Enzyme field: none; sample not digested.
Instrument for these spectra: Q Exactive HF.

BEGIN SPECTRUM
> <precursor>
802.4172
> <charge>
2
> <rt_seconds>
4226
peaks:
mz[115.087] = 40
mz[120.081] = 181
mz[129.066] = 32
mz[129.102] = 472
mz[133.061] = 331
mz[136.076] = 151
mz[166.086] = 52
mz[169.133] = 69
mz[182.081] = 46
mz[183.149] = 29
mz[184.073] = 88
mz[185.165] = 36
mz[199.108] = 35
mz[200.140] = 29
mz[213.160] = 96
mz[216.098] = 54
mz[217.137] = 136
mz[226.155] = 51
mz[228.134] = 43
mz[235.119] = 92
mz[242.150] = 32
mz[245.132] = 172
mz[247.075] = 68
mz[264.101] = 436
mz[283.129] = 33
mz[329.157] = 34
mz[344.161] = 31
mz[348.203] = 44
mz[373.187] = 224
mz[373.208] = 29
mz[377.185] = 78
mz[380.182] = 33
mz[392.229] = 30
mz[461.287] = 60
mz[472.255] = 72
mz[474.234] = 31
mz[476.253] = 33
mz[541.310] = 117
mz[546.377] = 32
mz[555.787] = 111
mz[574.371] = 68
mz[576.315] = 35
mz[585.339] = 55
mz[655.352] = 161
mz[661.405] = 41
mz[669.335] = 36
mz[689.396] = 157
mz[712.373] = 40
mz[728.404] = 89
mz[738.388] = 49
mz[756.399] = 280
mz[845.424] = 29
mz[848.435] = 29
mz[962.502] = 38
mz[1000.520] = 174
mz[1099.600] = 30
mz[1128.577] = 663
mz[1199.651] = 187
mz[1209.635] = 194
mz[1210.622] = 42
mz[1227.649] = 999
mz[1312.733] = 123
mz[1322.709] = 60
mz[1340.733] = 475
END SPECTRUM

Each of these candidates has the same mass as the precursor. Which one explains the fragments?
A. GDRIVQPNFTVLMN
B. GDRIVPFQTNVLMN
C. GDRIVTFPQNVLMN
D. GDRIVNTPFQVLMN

D, sequence GDRIVNTPFQVLMN.

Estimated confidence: 99%
Marked peaks:
- 120.081: immonium F
- 133.061: y1
- 185.165: int IV-CO
- 199.108: int TP
- 200.140: int QV-CO
- 213.160: int IV
- 216.098: int NT
- 217.137: int LM-CO
- 228.134: int QV
- 245.132: int LM
- 247.075: y2-NH3
- 264.101: y2
- 329.157: b3
- 373.187: int PFQ
- 377.185: y3
- 472.255: int PFQV
- 474.234: int TPFQ
- 476.253: y4
- 541.310: b5
- 555.787: b10-H2O++
- 585.339: int PFQVL
- 655.352: b6
- 728.404: a7
- 738.388: b7-H2O
- 756.399: b7
- 848.435: y7
- 1000.520: b9
- 1128.577: b10
- 1199.651: a11
- 1209.635: b11-H2O
- 1210.622: b11-NH3
- 1227.649: b11
- 1312.733: a12
- 1340.733: b12